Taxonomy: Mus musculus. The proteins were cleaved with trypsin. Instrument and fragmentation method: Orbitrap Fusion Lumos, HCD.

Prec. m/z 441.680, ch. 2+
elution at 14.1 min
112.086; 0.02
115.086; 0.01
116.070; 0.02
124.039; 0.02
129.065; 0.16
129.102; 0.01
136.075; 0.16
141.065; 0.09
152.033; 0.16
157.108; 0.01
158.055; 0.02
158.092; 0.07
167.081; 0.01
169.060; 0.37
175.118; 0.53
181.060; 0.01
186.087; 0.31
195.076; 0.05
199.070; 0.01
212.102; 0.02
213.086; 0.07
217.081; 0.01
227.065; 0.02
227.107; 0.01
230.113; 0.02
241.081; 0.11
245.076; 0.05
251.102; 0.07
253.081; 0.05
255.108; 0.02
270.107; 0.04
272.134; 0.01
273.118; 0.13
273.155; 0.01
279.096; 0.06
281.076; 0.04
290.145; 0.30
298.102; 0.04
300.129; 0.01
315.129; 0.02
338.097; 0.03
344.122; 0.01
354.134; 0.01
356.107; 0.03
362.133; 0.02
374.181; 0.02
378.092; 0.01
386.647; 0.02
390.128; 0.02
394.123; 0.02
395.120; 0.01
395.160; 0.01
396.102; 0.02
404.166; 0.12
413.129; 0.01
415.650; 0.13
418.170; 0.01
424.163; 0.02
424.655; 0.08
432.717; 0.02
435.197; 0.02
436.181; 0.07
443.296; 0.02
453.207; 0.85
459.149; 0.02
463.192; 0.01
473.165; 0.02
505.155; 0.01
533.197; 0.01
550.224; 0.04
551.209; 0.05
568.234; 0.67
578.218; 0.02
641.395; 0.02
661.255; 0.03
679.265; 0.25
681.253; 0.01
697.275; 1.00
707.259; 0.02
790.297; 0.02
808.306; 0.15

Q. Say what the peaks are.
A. 175.118 [y1], 290.145 [y2], 453.207 [y3], 568.234 [y4], 697.275 [y5], 186.087 [b2], 315.129 [b3], 157.108 [y1-H2O], 272.134 [y2-H2O], 273.118 [y2-NH3], 435.197 [y3-H2O], 436.181 [y3-NH3], 550.224 [y4-H2O], 551.209 [y4-NH3], 679.265 [y5-H2O], 808.306 [y6-NH3], 404.166 [y6-H2O^2], 169.060 [b2-NH3], 298.102 [b3-NH3], 413.129 [b4-NH3], 158.092 [a2], 217.081 [int(ED-CO)], 227.065 [int(ED-H2O)], 245.076 [int(ED)], 251.102 [int(DY-CO)], 279.096 [int(DY)], 394.123 [int(DYD)], 112.086 [imm(R-NH3)], 136.075 [imm(Y)]

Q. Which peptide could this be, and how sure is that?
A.
1. GQEDYDR - very strong